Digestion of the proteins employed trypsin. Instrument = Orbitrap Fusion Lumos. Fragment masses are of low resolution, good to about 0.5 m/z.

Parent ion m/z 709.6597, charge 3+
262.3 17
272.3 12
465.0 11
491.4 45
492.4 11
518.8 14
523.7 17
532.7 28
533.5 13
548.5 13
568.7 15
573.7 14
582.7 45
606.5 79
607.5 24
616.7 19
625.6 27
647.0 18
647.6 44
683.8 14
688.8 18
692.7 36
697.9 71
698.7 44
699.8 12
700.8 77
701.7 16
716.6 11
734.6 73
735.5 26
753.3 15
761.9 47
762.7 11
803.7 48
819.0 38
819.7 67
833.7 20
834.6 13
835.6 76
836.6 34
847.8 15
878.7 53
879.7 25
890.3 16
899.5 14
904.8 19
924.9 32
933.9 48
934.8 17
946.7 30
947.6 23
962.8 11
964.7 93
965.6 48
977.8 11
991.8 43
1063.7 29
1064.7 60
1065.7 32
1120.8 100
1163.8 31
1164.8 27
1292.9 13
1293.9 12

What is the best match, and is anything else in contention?
SDKPSSLYWVETQDGGDSR (prob. 0.99)

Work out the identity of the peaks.
262.3 [y2], 491.4 [y5], 606.5 [y6], 734.6 [y7], 835.6 [y8], 964.7 [y9], 1063.7 [y10], 625.6 [y11^2+], 878.7 [b8], 1064.7 [b9], 1163.8 [b10], 582.7 [b10^2+], 1292.9 [b11], 647.0 [b11^2+], 819.0 [b14^2+], 847.8 [b15^2+], 716.6 [y7-18], 573.7 [b10-18^2+], 688.8 [b12-18^2+], 532.7 [y10^2+ or b9^2+], 492.4 [y5 isotope], 607.5 [y6 isotope], 735.5 [y7 isotope], 836.6 [y8 isotope], 879.7 [b8 isotope], 965.6 [y9 isotope], 1065.7 [b9 isotope], 1164.8 [b10 isotope], 1293.9 [b11 isotope]

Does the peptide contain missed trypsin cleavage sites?
No site was missed.

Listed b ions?
b8, b9, b10, b11, b14 and b15.